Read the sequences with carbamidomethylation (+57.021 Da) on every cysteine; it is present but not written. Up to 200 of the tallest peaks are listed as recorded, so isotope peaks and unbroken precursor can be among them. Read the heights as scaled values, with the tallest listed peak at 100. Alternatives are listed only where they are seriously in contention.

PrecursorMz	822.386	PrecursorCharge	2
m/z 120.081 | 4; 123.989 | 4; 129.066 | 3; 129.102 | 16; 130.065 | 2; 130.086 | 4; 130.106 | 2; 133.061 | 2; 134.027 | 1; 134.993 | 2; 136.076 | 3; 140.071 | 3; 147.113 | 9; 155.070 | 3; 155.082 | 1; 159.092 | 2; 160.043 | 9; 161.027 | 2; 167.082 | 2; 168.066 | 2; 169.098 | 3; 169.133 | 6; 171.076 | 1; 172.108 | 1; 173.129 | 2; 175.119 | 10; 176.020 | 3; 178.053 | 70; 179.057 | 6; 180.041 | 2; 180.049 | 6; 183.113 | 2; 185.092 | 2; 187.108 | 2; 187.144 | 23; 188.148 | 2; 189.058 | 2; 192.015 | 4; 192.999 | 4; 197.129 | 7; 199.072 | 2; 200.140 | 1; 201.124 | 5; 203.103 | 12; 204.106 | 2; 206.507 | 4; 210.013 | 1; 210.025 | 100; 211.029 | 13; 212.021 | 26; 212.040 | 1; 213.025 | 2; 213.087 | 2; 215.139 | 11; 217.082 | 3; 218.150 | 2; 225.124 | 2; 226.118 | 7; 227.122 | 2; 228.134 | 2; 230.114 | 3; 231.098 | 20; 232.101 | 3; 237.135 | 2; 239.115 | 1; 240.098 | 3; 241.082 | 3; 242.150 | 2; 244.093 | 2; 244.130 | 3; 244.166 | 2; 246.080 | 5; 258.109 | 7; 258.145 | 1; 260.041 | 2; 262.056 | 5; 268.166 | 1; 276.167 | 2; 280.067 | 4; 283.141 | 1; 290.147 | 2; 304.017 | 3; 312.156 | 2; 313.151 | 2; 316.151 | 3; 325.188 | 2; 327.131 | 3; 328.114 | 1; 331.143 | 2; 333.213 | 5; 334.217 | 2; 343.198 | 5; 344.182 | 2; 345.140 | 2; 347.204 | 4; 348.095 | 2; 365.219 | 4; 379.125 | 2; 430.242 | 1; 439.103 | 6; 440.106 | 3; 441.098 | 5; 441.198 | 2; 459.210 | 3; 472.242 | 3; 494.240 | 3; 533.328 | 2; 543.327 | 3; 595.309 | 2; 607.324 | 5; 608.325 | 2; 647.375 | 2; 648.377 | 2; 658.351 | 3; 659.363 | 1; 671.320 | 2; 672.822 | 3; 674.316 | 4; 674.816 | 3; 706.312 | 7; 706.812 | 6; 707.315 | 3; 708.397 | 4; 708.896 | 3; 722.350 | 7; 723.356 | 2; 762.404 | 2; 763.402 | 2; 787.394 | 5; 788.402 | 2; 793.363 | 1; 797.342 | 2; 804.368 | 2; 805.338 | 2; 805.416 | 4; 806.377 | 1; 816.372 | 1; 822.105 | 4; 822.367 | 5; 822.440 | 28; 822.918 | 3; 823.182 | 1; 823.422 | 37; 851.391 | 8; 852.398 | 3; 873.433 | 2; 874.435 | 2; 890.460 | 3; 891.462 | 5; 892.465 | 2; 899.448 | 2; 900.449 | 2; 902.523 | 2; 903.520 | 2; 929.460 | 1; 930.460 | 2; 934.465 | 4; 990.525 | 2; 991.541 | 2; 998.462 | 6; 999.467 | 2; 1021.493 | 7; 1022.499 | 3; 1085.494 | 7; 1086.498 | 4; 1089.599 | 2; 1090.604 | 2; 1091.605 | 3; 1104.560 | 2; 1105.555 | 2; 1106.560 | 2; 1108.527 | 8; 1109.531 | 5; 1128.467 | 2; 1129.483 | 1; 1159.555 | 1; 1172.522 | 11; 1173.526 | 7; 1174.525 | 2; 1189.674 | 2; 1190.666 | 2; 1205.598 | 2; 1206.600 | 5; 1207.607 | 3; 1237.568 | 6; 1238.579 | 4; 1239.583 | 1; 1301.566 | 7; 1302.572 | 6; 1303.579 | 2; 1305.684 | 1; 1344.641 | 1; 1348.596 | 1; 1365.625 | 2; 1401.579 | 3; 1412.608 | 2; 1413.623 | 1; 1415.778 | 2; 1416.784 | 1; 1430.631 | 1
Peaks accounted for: 175.12: y1, 276.17: y2, 347.20: y3, 494.24: y4, 607.32: y5, 722.35: y6, 851.39: y7, 998.46: y8, 1085.49: y9, 1172.52: y10, 1301.57: y11, 215.14: b2, 343.20: b3, 472.24: b4, 430.24: y4-CH4SO, 543.33: y5-CH4SO, 658.35: y6-CH4SO, 787.39: y7-CH4SO, 934.47: y8-CH4SO, 1021.49: y9-CH4SO, 1108.53: y10-CH4SO, 1237.57: y11-CH4SO, 1365.63: y12-CH4SO, 1412.61: y12-NH3, 706.31: y12-H2O^2+, 197.13: b2-H2O, 325.19: b3-H2O, 187.14: a2, 120.08: imm F, 188.15: a2 13C, 608.33: y5 13C, 706.81: y12-H2O^2+ 13C, 707.32: y12-H2O^2+ 13C2, 723.36: y6 13C, 788.40: y7-CH4SO 13C, 852.40: y7 13C, 999.47: y8 13C, 1022.50: y9-CH4SO 13C, 1086.50: y9 13C, 1109.53: y10-CH4SO 13C, 1173.53: y10 13C, 1174.53: y10 13C2, 1238.58: y11-CH4SO 13C, 1239.58: y11-CH4SO 13C2, 1302.57: y11 13C, 1303.58: y11 13C2, 1413.62: y12-NH3 13C
ID: TLQESSFEDIM[+15.9949]ATR
Confidence: confident, 99%
Chemical formula: C68H110N18O27S
Theoretical neutral mass: 1642.7509 Da
Explained intensity: 25%
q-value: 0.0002
From protein: Transducin-like enhancer protein 6 (TLE6, Q9H808)
Neutral mass: 1642.757 Da
Order not shown by the fragments: T1-L2
Further peaks fit a co-eluting peptide: TEIDKPSQMQVTDVQDNSISVK, charge 3, m/z 821.41; its peaks: 147.11: y1, 231.10: b2, 333.21: y3, 344.18: b3, 459.21: b4, 533.33: y5, 647.38: y6, 762.40: y7, 890.46: y8, 899.45: b8, 1104.56: y10, 1205.60: y11

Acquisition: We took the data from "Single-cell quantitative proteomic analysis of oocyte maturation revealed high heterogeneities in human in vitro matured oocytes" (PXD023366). This sample is of Homo sapiens origin. The sample: material: oocyte (single cell); time: metaphase II; treatment: in vitro maturation. The digest was prepared with trypsin. Note that the data were acquired on Q Exactive HF with HCD fragmentation.